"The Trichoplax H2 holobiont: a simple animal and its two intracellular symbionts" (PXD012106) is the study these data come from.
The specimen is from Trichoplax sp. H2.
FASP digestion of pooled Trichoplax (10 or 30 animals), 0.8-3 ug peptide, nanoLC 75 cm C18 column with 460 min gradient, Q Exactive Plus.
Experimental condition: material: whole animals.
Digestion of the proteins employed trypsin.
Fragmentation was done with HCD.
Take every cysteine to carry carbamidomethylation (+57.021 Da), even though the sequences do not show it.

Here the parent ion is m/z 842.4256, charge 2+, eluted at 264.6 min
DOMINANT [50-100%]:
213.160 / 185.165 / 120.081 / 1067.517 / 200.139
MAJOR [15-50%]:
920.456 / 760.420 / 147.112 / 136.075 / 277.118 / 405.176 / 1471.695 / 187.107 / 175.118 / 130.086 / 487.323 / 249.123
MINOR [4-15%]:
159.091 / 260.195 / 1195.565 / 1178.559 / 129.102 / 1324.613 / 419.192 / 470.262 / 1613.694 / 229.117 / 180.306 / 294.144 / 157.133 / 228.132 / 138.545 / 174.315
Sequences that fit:
- IVFEQFCGTDNLLK	99%
PTMs: only the fixed ones | Explained intensity: 80% | Source protein: G protein-coupled receptor kinase (TRIADDRAFT_28308, B3S3B4) | Protein positions: 65-78 | Observed mass: 1682.837 Da
Annotated peaks: 147.112 y1, 260.195 y2, 487.323 y4, 760.420 y7, 920.456 y8, 1067.517 y9, 1195.565 y10, 1324.613 y11, 1471.695 y12, 213.160 b2, 129.102 y1-H2O, 130.086 y1-NH3, 1178.559 y10-NH3, 185.165 a2, 200.139 int NL-CO, 228.132 int NL, 249.123 int FE-CO, 277.118 int FE, 405.176 int FEQ, 120.081 immonium F